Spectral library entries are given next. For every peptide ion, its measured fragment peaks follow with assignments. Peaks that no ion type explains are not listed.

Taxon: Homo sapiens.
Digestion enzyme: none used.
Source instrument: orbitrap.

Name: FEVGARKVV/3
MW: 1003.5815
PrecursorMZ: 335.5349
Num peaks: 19
72.082 56 imm. V
84.045 1 imm. E-H2O
84.082 12 imm. K-NH3
118.087 10 y1+
120.081 100 imm. F
173.129 5 y3++
201.124 15 int. EV-CO
211.109 3 int. EV-H2O
217.156 2 y2+
229.119 1 int. EV
249.124 16 a2+
277.120 5 b2+
413.262 3 int. GARK
572.386 1 y5+
612.389 1 y6-NH3+
629.410 56 y6+
728.477 20 y7+
839.510 17 y8-H2O+
857.523 7 y8+
Conf.: near certain